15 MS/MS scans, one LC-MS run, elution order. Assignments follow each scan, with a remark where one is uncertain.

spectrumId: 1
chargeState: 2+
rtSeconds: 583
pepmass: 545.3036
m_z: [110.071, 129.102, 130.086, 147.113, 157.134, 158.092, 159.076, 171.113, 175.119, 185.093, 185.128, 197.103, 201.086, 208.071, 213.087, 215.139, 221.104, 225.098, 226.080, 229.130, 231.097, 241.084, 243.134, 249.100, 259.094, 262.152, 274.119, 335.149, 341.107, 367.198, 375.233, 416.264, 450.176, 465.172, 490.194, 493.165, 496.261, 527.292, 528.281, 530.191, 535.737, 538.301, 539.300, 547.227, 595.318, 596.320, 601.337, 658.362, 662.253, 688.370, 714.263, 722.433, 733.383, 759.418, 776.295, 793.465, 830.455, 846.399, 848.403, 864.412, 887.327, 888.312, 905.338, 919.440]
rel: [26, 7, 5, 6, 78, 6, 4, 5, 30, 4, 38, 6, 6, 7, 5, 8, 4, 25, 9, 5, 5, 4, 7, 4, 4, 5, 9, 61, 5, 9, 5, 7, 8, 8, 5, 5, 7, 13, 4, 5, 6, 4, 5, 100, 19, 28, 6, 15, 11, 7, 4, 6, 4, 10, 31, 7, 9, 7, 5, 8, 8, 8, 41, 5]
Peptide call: ASHALLPSHR picked at isotope +1 [0.50]
Fragment assignments: y1 = 175.119; y4 = 496.261; y6 = 722.433; y7 = 793.465; b2 = 159.076; y1-NH3 = 158.092; b8-H2O = 759.418; Imm-H = 110.071

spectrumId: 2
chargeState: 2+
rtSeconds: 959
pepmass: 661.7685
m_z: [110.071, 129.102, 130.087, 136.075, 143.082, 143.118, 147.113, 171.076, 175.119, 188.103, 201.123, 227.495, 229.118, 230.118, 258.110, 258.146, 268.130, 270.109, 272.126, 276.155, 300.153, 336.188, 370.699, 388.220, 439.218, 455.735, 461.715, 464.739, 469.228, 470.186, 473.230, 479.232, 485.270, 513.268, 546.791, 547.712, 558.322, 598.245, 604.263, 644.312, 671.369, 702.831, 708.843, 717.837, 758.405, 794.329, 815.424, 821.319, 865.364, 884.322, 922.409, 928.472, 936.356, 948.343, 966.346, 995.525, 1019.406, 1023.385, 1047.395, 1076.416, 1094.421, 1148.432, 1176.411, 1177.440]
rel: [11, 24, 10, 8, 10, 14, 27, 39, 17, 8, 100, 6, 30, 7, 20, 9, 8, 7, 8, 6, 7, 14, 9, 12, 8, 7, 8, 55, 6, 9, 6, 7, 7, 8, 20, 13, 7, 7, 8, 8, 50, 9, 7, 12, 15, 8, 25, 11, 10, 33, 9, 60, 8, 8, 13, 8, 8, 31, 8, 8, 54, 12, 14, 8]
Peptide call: DIASDTSGDYEK and a sodium ion in place of a proton (+21.982 Da), position not fixed by the fragments [0.90]
Fragment assignments: y1 = 147.113; y2 = 276.155; y3 = 439.218; y7 = 821.319; y8 = 936.356; y9 = 1023.385; y10 = 1094.421; y10^2+ = 547.712; y11^2+ = 604.263; b2 = 229.118; b3 = 300.153; b9 = 884.322; b10 = 1047.395; b11 = 1176.411; y1-H2O = 129.102; y1-NH3 = 130.087; y2-H2O = 258.146; y10-H2O = 1076.416; a2 = 201.123; a11 = 1148.432; Imm-Y = 136.075

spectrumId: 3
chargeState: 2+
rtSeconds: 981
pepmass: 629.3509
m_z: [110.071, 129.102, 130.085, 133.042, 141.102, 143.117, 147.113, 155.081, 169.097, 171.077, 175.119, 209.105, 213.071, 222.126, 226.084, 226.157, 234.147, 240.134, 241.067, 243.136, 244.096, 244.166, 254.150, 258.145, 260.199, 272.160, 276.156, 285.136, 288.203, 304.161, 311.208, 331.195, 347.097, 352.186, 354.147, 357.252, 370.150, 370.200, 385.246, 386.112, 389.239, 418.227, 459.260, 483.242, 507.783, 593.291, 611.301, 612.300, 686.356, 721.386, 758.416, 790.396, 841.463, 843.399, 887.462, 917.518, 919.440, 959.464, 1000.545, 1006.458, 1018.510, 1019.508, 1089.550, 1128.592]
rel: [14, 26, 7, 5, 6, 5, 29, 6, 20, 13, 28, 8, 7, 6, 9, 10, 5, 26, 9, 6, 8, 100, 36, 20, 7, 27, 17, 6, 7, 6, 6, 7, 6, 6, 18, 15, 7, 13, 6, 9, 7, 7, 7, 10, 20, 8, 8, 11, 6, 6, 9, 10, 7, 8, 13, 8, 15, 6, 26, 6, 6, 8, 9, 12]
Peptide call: KQLEAEAQALR picked at isotope +1 [0.98]
Fragment assignments: y1 = 175.119; y2 = 288.203; y7 = 758.416; y8 = 887.462; y9 = 1000.545; y10 = 1128.592; b2-NH3 = 240.134

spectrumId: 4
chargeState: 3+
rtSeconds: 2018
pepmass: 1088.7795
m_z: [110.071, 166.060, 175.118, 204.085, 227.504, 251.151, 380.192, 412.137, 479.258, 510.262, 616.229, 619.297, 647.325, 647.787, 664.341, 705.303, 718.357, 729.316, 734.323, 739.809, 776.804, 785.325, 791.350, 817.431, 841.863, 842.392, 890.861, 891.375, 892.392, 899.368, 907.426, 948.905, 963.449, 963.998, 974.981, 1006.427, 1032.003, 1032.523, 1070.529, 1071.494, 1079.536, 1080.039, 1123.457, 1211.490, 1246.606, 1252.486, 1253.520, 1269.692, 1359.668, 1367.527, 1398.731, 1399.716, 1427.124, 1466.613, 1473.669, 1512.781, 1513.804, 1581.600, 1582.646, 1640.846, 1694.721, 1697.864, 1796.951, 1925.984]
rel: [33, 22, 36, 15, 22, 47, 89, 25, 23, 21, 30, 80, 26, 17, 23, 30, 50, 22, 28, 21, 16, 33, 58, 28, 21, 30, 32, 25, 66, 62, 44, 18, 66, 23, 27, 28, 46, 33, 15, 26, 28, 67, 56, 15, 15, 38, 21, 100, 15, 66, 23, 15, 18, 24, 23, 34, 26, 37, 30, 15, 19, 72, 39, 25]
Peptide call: C[Carbamidomethyl]NHGFILSHNNDC[Carbamidomethyl]IDVDEC[Carbamidomethyl]ATGN[Deamidated]GNLC[Carbamidomethyl]R picked at isotope +1 [0.90]
Fragment assignments: y1 = 175.118; y5 = 619.297; y6 = 734.323; y7 = 791.350; y8 = 892.392; y9 = 963.449; y10 = 1123.457; y11 = 1252.486; y12 = 1367.527; y13 = 1466.613; y14 = 1581.600; y15 = 1694.721; y21^2+ = 1211.490; b3 = 412.137; b5 = 616.229; b6 = 729.316; b7 = 842.392; b11^2+ = 647.787; b12^2+ = 705.303; b13^2+ = 785.325; b14^2+ = 841.863; b15^2+ = 899.368; b16^2+ = 948.905; b17^2+ = 1006.427; b13-NH3^2+ = 776.804; b15-NH3^2+ = 890.861; Imm-H = 110.071

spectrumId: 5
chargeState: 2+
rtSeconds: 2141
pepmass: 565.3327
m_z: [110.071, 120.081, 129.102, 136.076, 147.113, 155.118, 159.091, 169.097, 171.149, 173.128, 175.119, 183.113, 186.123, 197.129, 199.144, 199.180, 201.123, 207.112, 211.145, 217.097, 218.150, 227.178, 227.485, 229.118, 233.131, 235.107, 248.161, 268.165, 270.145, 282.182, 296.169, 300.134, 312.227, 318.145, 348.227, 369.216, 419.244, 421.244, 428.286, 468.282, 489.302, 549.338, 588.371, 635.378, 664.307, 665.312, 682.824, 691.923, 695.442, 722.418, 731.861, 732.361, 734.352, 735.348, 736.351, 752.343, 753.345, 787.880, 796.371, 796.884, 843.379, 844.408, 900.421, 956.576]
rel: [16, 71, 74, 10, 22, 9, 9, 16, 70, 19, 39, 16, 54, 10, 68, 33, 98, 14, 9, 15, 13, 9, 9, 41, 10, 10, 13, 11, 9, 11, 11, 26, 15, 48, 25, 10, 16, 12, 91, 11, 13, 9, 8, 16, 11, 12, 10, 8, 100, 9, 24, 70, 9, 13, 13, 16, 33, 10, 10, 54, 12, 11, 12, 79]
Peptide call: FSTVPAVPLAK [0.99]
Fragment assignments: y1 = 147.113; y2 = 218.150; y4 = 428.286; y7 = 695.442; y7^2+ = 348.227; b2 = 235.107; y1-H2O = 129.102; y2-NH3 = 201.123; b2-H2O = 217.097; b3-H2O = 318.145; a2 = 207.112; int VPA = 268.165; int PLA = 282.182; int PAVPLA = 549.338; Imm-F = 120.081

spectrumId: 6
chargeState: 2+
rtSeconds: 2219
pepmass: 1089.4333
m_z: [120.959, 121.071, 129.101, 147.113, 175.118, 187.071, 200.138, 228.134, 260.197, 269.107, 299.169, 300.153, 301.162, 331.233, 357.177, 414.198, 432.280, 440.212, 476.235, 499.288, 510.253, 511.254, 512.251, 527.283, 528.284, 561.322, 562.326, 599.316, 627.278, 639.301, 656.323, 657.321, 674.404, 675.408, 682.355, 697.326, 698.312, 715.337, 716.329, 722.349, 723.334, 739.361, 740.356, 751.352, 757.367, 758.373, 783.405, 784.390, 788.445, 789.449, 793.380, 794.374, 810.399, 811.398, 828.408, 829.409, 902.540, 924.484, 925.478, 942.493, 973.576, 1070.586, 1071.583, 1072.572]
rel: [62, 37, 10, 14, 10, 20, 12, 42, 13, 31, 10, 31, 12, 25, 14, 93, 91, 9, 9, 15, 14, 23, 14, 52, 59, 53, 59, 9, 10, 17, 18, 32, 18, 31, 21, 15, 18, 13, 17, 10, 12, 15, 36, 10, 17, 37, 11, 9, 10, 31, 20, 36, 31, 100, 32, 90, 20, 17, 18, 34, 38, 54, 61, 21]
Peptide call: MHGNTC[Carbamidomethyl]SMC[Carbamidomethyl]EAFFQAEEK picked at isotope +1 [0.50]
Fragment assignments: y1 = 147.113; y4 = 476.235; y6 = 751.352; b2 = 269.107; y1-H2O = 129.101

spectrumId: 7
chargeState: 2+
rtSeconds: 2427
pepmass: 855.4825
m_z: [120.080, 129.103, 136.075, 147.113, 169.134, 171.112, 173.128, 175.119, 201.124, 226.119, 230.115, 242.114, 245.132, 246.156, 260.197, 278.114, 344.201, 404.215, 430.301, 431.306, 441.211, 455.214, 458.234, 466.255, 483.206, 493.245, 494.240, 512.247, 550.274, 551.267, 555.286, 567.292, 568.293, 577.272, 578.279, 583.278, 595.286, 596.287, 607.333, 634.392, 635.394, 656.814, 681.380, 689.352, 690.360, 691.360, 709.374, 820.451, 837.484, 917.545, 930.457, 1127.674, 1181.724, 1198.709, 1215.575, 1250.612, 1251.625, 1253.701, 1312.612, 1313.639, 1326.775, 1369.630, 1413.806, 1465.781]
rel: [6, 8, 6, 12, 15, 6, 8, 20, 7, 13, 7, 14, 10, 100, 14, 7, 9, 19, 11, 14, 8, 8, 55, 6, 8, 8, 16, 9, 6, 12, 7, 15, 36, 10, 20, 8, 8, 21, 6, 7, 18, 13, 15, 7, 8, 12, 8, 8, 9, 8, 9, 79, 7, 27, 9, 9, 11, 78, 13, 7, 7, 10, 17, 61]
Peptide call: APQSQAPLTTTVINIR [0.90]
Fragment assignments: y1 = 175.119; y8 = 917.545; y10 = 1127.674; y11 = 1198.709; y12 = 1326.775; y13 = 1413.806; b5 = 512.247; b6 = 583.278; b5-H2O = 494.240; a6 = 555.286

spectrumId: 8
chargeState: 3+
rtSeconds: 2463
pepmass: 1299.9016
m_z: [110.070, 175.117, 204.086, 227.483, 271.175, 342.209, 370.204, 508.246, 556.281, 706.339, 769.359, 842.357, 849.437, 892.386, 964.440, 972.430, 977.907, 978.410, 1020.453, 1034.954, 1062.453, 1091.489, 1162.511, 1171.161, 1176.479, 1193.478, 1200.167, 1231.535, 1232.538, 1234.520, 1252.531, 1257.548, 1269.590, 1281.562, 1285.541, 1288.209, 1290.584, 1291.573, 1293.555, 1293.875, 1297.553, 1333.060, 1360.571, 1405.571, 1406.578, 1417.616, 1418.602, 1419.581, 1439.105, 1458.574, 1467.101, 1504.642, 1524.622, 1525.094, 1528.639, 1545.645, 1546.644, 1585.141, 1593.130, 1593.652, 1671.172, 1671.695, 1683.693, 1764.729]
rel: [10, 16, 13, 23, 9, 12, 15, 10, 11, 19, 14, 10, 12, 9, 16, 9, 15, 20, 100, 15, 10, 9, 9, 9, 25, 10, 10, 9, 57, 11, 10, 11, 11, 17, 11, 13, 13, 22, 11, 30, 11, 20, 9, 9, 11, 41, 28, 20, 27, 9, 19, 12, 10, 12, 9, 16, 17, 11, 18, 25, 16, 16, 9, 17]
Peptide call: GAGLAWGVHDC[Carbamidomethyl]QSC[Carbamidomethyl]SELLGNTHQ[Deamidated]GGAPDGPC[Carbamidomethyl]PTGFER picked at isotope +1 [0.60]; or GAGLAWGVHDC[Carbamidomethyl]QSC[Carbamidomethyl]SELLGN[Deamidated]THQGGAPDGPC[Carbamidomethyl]PTGFER picked at isotope +1 [0.30]
Fragment assignments for the leading candidate: y1 = 175.117; y4 = 508.246; y6 = 706.339; y9 = 1020.453; y11 = 1232.538; y13 = 1360.571; y14 = 1417.616; y15 = 1546.644; y16 = 1683.693; y16^2+ = 842.357; y19^2+ = 978.410; y20^2+ = 1034.954; y21^2+ = 1091.489; y27^2+ = 1467.101; y28^2+ = 1524.622; y29^2+ = 1593.130; y31^2+ = 1671.172; b5 = 370.204; b6 = 556.281; b9 = 849.437; b10 = 964.440; b12 = 1252.531; b25^2+ = 1297.553; b26^2+ = 1333.060; b28^2+ = 1439.105; y12-H2O = 1285.541; y15-H2O = 1528.639; y27-NH3^2+ = 1458.574; b12-H2O = 1234.520; b23-H2O^2+ = 1231.535; a5 = 342.209; precursor-H2O^3+ = 1293.555; precursor-NH3^3+ = 1293.875; Imm-H = 110.070

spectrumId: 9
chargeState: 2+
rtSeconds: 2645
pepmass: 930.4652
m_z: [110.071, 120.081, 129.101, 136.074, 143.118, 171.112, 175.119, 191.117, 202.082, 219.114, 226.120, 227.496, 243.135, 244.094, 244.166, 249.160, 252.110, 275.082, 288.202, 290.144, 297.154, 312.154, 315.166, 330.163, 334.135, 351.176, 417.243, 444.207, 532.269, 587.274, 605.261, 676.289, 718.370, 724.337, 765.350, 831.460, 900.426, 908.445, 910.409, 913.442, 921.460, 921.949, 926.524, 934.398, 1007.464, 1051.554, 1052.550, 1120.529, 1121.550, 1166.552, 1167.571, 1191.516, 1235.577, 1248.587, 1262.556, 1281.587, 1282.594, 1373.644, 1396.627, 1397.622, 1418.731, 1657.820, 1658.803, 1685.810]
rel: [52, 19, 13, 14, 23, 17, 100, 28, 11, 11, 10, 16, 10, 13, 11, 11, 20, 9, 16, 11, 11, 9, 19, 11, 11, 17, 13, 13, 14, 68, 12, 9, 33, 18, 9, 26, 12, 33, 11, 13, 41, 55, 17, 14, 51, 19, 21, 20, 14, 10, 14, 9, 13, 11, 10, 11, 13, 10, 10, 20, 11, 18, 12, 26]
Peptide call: HNVMISTEWAAPNVLR with a sodium ion in place of a proton (+21.982 Da); the site is not settled [0.40]
Fragment assignments: y1 = 175.119; y2 = 288.202; y8 = 926.524; b2 = 252.110; b3 = 351.176; b8 = 934.398; b10 = 1191.516; b11 = 1262.556; b15 = 1685.810; y11-NH3 = 1248.587; precursor-H2O^2+ = 921.460; precursor-NH3^2+ = 921.949; Imm-H = 110.071

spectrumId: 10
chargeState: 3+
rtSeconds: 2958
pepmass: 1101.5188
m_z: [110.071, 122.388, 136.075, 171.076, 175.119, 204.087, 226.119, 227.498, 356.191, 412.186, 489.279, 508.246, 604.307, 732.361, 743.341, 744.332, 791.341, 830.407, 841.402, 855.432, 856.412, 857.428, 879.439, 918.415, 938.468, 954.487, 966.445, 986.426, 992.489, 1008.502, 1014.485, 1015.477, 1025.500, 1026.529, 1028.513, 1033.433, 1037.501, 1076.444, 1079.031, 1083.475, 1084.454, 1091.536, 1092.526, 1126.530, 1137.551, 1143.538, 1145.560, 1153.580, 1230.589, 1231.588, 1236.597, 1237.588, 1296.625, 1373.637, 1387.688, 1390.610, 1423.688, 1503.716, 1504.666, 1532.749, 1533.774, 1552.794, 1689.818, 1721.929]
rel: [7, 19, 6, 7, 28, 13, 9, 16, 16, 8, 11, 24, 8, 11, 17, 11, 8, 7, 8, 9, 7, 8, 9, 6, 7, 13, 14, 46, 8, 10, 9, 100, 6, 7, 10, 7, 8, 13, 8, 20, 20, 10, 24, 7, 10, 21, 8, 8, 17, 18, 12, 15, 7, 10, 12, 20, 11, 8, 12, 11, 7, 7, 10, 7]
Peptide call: LNQLEEQVAGAVQAC[Carbamidomethyl]GQLC[Carbamidomethyl]SGAPGEQDSQVR picked at isotope +3 [0.85]
Fragment assignments: y1 = 175.119; y4 = 489.279; y5 = 604.307; y6 = 732.361; y8 = 918.415; y9 = 1015.477; y9^2+ = 508.246; y11 = 1143.538; y12 = 1230.589; y13 = 1390.610; b3 = 356.191; b7 = 855.432; b8 = 954.487; b11 = 1153.580; y11-NH3 = 1126.530; y14-H2O^2+ = 743.341; b9-NH3 = 1008.502; int GAP = 226.119; int PGEQ = 412.186; y12 isotope = 1231.588

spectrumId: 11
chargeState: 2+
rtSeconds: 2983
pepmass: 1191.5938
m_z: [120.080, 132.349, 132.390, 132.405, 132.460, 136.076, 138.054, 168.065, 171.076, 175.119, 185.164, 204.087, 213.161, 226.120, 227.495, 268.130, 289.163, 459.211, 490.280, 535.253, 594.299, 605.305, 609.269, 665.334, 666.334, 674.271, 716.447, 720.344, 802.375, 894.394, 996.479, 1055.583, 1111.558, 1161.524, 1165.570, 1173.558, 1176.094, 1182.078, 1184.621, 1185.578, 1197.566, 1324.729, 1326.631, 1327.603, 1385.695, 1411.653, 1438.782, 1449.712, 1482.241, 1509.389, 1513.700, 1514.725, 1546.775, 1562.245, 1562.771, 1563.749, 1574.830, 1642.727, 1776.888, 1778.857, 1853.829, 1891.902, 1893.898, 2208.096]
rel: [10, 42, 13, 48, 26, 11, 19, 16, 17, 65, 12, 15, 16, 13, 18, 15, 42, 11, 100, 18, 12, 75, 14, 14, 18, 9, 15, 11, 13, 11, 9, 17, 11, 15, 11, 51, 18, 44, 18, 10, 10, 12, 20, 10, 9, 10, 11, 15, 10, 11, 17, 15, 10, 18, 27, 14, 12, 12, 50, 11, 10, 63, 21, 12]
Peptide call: VLVSLSAGGRDESNYLDDALMR picked at isotope +1 [0.90]
Fragment assignments: y1 = 175.119; y4 = 490.280; y5 = 605.305; y6 = 720.344; y8 = 996.479; y10 = 1197.566; b2 = 213.161; b11 = 1055.583; b12 = 1184.621; b14 = 1385.695; b17 = 1776.888; b18 = 1891.902; a2 = 185.164; precursor-H2O^2+ = 1182.078; Imm-Y = 136.076

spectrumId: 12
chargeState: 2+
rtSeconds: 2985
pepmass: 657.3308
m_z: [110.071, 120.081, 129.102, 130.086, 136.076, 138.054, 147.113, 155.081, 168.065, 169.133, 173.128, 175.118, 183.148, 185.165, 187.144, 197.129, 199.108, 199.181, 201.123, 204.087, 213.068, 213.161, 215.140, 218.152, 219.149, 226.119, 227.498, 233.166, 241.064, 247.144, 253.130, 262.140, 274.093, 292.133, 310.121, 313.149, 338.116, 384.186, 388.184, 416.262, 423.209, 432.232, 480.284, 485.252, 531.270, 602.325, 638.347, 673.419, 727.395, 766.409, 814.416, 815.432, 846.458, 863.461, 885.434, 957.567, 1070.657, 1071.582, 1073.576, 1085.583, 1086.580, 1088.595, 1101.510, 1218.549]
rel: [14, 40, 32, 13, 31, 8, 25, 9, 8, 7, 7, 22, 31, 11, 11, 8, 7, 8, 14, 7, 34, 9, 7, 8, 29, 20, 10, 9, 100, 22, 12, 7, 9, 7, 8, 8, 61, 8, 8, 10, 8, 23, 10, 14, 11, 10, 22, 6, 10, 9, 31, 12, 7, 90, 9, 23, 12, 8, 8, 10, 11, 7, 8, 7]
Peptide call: C[Pyro-carbamidomethyl]PPLPQSAFSVK [0.75]
Fragment assignments: y1 = 147.113; y4 = 480.284; y6 = 638.347; y7 = 766.409; y8 = 863.461; y8^2+ = 432.232; b2 = 241.064; b3 = 338.116; y1-H2O = 129.102; y1-NH3 = 130.086; a2 = 213.068; a3 = 310.121; int PQ = 226.119; int PQS = 313.149; int PQSA = 384.186; Imm-F = 120.081

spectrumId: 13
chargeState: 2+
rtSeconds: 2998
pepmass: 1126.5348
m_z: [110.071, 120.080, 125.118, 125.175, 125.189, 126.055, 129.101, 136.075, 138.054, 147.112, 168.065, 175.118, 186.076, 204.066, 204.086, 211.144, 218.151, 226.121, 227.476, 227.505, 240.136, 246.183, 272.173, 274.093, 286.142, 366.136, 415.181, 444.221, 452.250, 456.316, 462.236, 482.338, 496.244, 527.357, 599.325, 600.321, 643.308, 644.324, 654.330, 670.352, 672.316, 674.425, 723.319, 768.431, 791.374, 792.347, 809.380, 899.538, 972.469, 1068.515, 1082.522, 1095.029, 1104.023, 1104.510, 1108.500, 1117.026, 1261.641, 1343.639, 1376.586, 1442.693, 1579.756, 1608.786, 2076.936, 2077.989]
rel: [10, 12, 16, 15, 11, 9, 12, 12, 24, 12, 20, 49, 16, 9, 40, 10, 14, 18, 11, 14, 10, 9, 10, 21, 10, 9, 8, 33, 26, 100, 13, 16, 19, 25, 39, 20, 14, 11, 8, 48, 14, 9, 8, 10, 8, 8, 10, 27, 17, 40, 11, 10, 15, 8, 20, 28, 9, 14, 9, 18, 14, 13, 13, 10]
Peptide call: DGIEKEHVEEISELFYDAK picked at isotope +1 [0.99]
Fragment assignments: y1 = 147.112; y2 = 218.151; y4 = 496.244; y5 = 643.308; y8 = 972.469; y11 = 1343.639; y12 = 1442.693; y13 = 1579.756; y18^2+ = 1068.515; b3 = 286.142; b4 = 415.181; b6 = 672.316; b7 = 809.380; b14 = 1608.786; y1-H2O = 129.101; b7-H2O = 791.374; b7-NH3 = 792.347; a6 = 644.324; precursor-H2O^2+ = 1117.026; Imm-H = 110.071; Imm-F = 120.080; Imm-Y = 136.075

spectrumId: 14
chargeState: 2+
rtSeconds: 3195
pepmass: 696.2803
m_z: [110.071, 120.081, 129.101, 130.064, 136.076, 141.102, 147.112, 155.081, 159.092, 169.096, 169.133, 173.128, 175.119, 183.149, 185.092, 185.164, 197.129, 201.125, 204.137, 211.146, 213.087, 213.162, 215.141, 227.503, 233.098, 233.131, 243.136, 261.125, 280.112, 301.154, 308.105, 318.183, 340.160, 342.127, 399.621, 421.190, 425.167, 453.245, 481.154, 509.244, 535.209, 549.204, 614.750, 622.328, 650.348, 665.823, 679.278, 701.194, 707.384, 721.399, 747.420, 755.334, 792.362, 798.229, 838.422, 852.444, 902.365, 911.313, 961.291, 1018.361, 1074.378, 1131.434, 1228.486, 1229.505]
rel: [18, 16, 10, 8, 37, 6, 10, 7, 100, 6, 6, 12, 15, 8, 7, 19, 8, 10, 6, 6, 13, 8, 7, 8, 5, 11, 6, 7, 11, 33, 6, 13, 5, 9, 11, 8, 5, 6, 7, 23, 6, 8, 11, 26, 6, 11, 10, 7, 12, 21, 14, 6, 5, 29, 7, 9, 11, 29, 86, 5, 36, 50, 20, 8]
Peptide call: YPGGDC[Carbamidomethyl]SSDIWL plus a sodium ion in place of a proton (+21.982 Da), site not determined [0.40]
Fragment assignments: y2 = 318.183; y7 = 902.365; y10 = 1131.434; y11 = 1228.486; b2 = 261.125; b9 = 961.291; b10 = 1074.378; a2 = 233.131; Imm-Y = 136.076; Imm-W = 159.092

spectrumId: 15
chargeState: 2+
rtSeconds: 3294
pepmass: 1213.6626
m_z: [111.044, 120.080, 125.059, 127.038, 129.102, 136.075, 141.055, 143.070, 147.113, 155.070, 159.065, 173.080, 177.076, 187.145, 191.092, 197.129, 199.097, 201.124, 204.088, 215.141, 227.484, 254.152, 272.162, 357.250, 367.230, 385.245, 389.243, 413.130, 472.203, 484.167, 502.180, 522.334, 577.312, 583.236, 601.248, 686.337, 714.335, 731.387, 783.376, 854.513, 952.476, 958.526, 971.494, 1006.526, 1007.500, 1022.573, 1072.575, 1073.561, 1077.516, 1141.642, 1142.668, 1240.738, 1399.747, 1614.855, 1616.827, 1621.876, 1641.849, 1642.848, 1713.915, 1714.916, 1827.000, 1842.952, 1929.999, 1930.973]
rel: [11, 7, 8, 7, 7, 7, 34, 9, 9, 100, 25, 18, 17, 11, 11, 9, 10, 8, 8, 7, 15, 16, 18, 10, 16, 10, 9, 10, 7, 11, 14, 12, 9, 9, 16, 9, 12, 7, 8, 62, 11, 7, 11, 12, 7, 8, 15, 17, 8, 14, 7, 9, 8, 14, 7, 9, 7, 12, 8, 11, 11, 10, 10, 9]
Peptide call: IGTIISSLNENLVNNLNDILQ[Deamidated]K [0.65]; or IGTIISSLNENLVNNLN[Deamidated]DILQK [0.15]
Too few site-determining ions to place the modification firmly.
Fragment assignments for the leading candidate: y1 = 147.113; y3 = 389.243; y6 = 731.387; y8 = 958.526; y9 = 1072.575; y14 = 1641.849; b3 = 272.162; b4 = 385.245; y1-H2O = 129.102; b3-H2O = 254.152; b4-H2O = 367.230; a4 = 357.250; y14 isotope = 1642.848

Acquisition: The material is from Bos taurus. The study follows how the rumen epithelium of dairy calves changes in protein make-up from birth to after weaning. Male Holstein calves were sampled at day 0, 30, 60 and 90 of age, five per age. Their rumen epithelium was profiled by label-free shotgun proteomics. The sample: strain: Holstein; material: rumen epithelium. Digestion protease: trypsin. Run on Q Exactive HF, fragmented with HCD.